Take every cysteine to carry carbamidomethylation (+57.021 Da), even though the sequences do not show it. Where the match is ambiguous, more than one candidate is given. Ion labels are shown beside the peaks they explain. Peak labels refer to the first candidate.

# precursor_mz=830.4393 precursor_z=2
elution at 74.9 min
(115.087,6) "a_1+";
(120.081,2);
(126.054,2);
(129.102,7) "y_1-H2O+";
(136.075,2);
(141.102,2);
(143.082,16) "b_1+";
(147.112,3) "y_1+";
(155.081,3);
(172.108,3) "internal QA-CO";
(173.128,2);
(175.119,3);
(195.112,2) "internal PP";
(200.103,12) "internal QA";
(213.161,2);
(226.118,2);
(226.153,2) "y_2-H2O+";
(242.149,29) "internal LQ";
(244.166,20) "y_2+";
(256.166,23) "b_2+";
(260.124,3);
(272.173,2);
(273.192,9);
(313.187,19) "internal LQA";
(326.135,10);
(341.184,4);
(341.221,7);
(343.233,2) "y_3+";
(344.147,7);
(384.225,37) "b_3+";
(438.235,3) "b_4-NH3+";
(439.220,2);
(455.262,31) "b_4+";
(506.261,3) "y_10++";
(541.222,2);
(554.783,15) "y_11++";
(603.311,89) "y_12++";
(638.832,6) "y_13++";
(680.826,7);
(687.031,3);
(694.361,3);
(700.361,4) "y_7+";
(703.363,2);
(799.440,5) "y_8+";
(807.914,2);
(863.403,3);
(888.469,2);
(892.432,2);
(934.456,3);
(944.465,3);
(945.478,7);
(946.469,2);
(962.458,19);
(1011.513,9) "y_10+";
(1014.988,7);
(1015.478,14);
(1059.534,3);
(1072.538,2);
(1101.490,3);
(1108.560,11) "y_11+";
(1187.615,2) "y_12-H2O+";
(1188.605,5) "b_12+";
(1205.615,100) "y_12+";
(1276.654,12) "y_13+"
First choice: [+43.0058]-VLQAPPPDVGNGEVPK
Estimated probability: 99%
Runners-up: none
Modified residues: carbamylation on the N-terminus | Elemental formula: C73H118N20O24 | Calculated mass: 1658.8628 Da | Bond coverage: 12 of 15 | Protein match: Remodeling and spacing factor 1 (RSF1, Q96T23)

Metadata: The biological material was derived from Homo sapiens. The sample: strain: U2OS; treatment: untreated; time: 0 h; extract: His10-SUMO-2 conjugate purification (denaturing). Peptides were produced with trypsin as the protease. Ions fragmented via HCD.